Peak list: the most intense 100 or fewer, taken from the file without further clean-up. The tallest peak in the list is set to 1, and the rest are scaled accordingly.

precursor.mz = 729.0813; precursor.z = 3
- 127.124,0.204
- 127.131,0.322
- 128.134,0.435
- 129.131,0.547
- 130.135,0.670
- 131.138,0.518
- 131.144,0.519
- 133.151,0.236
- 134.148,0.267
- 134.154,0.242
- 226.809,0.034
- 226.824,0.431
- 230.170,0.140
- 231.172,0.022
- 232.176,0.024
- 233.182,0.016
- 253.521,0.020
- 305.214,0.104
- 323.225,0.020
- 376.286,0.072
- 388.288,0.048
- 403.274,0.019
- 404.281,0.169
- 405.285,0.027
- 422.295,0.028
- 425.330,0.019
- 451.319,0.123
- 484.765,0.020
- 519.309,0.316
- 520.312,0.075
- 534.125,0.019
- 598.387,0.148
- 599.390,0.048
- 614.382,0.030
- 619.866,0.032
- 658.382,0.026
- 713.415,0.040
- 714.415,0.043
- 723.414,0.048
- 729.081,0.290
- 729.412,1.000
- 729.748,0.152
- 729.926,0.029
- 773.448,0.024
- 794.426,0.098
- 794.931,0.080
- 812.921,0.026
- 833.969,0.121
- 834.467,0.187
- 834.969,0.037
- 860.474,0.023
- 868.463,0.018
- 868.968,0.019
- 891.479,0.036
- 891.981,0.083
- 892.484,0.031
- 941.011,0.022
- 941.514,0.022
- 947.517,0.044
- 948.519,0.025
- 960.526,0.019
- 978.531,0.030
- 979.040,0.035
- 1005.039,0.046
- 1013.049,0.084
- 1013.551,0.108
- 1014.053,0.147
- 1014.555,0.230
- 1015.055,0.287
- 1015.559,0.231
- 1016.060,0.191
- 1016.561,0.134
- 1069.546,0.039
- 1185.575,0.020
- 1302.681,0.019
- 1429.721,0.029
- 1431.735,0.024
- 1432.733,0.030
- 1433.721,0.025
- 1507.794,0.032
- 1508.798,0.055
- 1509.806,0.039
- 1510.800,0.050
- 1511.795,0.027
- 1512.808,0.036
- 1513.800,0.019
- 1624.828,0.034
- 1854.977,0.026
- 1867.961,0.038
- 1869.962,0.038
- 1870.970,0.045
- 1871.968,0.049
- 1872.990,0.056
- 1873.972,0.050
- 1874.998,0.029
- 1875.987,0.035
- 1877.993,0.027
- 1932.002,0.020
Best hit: [+304.2071]-VN[+0.9840]GK[+304.2071]TESFDFK[+304.2071], probability 99%
Modified residues: a TMTpro tag on the N-terminus, deamidation on N2, a TMTpro tag on K4 and a TMTpro tag on K11
Precursor mass error: -1.3 ppm
Bonds covered: 7 of 10
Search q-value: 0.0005
From protein: Copper chaperone PCu(A)C (Bd3224, Q6MID7)
Protein positions: 126-136
Protein's organism: Bdellovibrio bacteriovorus
Neutral mass: 2184.222 Da
Annotation:
reporter ion: 127.124
reporter ion: 127.131
reporter ion: 128.134
reporter ion: 129.131
reporter ion: 130.135
reporter ion: 131.138
reporter ion: 131.144
reporter ion: 133.151
reporter ion: 134.148
reporter ion: 134.154
cleaved tag: 305.214
a1: 376.286
b1: 404.281
b1 M+1: 405.285
y1: 451.319
b2: 519.309
b2 M+1: 520.312
y2: 598.387
y2 M+1: 599.390
b6^2+: 619.866
y3: 713.415
precursor^3+: 729.081
b9^2+: 794.426
b9^2+ M+1: 794.931
y9^2+: 833.969
y9^2+ M+1: 834.467
y9^2+ M+2: 834.969
y4: 860.474
y10^2+: 891.479
y5: 947.517
y5 M+1: 948.519

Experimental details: Protein digestion was performed with trypsin. Instrument | Orbitrap Fusion Lumos.